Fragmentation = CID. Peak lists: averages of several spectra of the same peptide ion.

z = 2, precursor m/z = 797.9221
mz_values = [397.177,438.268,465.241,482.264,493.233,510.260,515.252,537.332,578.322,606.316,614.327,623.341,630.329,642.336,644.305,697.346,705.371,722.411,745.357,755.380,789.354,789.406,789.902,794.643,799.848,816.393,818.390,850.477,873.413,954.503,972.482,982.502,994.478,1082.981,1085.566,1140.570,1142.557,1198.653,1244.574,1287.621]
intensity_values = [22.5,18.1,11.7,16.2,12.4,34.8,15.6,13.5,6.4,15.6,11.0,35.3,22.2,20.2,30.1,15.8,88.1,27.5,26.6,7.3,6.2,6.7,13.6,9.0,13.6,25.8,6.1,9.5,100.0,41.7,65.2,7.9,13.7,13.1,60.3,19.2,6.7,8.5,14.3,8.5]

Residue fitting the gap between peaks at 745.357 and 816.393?
The gap amounts to 71.036; the matching residue is alanine (A) at residue mass 71.037.

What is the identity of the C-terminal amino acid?
R, arginine.

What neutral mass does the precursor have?
1593.830 Da, the result of (m/z minus 1.00728) times 2.

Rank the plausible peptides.
ANPNILVGAMVAGPDR
Match confidence: 99%
Alternative assignments: nothing close

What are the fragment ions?
- 515.25: y5
- 745.36: y7
- 816.39: y8
- 873.41: y9
- 972.48: y10
- 1085.57: y11
- 1198.65: y12
- 705.37: y14++
- 397.18: b4
- 510.26: b5
- 623.34: b6
- 722.41: b7
- 850.48: b9
- 493.23: b5-NH3
- 606.32: b6-NH3
- 482.26: a5
- 789.41: p-NH3++
- 438.27: internal PNIL
- 537.33: internal PNILV

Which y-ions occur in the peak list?
y5, y7, y8, y9, y10, y11, y12 and y14.

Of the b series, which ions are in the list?
b4, b5, b6, b7 and b9.

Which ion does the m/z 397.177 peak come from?
m/z 397.177 is b4: the first 4 residues (ANPN), charge 1+.